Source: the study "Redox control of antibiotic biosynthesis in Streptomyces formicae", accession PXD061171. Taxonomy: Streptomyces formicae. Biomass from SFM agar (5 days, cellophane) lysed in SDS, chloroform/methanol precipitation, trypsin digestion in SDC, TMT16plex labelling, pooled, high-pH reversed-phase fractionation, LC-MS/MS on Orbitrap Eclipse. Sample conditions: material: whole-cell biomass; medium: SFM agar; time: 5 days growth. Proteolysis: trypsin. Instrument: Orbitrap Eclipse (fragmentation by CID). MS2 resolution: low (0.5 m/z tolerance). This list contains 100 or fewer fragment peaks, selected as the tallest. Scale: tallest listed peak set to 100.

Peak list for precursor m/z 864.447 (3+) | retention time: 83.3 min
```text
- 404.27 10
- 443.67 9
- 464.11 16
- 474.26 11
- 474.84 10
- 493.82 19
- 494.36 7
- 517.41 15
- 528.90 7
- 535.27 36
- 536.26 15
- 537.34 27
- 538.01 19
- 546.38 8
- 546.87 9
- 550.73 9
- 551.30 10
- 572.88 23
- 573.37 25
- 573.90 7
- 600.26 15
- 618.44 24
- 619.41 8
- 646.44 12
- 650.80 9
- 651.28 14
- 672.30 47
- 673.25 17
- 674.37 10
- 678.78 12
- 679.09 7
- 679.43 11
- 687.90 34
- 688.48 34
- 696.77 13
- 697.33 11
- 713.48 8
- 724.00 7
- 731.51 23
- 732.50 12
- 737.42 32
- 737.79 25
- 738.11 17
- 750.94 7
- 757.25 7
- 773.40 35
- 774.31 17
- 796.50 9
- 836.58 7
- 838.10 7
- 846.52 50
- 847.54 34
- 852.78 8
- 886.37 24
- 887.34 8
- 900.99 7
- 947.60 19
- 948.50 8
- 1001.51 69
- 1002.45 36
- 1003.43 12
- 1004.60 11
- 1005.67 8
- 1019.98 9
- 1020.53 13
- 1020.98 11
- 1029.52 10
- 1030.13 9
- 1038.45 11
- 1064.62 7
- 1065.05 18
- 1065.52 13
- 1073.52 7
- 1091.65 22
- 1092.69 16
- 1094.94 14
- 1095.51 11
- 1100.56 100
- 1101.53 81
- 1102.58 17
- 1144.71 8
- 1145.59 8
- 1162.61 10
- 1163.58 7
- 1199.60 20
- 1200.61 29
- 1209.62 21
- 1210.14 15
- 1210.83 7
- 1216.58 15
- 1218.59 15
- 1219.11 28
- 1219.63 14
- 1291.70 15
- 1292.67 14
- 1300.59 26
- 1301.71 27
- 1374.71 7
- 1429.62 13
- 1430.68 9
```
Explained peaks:
  464.11 y3
  535.27 y4
  672.30 y5
  773.40 y6
  886.37 y7
  1001.51 y8
  1100.56 y9
  1199.60 y10
  600.26 y10++
  1300.59 y11
  650.80 y11++
  1429.62 y12
  750.94 y13++
  404.27 b1
  517.41 b2
  618.44 b3
  731.51 b4
  846.52 b5
  947.60 b6
  1091.65 b8
  546.38 b8++
  1162.61 b9
  1291.70 b10
  646.44 b10++
  1065.05 b18++
  713.48 b4-H2O
  1374.71 b11-H2O
  687.90 b11-H2O++
  737.42 b12-H2O++
  900.99 b15-H2O++
  1144.71 b9-H2O or b19++
  536.26 y4 isotope
  619.41 b3 isotope
  673.25 y5 isotope
  732.50 b4 isotope
  774.31 y6 isotope
  847.54 b5 isotope
  887.34 y7 isotope
  948.50 b6 isotope
  1002.45 y8 isotope
  1092.69 b8 isotope
  1101.53 y9 isotope
  1163.58 b9 isotope
  1292.67 b10 isotope
  1430.68 y12 isotope
Candidate peptides:
- [TMTpro]-VLTIDTGSAETVVDLTHAC[Carbamidomethyl]ER | confident
Modifications: a TMTpro tag on the N-terminus and carbamidomethylation on C19; Formula: C103[13C]7H184N28[15N]2O39S; Theoretical neutral mass: 2590.3233 Da; Share of listed intensity explained: 58%; Bond coverage: 17 of 20; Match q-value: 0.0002; Source protein: UPF0047 protein Bsu YugU (KY5_0505c, A0A291Q1X1); Location: 9-29; Organism: Streptomyces formicae